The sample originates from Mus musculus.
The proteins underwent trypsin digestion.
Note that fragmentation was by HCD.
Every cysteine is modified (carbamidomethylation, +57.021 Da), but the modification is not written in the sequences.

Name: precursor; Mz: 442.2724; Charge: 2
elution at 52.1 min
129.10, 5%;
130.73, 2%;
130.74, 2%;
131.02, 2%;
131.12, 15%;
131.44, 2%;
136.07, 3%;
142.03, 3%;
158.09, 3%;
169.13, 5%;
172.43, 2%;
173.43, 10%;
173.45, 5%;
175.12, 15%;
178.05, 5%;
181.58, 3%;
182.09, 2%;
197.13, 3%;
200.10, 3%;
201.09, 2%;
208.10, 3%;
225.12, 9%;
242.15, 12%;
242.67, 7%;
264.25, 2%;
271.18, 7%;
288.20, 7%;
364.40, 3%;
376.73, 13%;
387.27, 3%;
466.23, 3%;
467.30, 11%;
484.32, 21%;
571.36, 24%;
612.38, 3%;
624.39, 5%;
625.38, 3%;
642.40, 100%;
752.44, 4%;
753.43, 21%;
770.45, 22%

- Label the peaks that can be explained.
  175.12 y1+ +R, 288.20 y2+ +L, 387.27 y3+ +V, 484.32 y4+ +P, 242.67 y4++, 571.36 y5+ +S, 642.40 y6+ +A, 770.45 y7+ +Q, 242.15 b2+ +IQ, 158.09 y1-NH3+, 271.18 y2-NH3+, 467.30 y4-NH3+, 624.39 y6-H2O+, 752.44 y7-H2O+, 753.43 y7-NH3+, 376.73 y7-H2O++, 225.12 b2-NH3+, 169.13 internal PV-CO, 197.13 internal PV, 200.10 internal QA

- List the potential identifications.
  - IQASPVLR (confidence 0.99)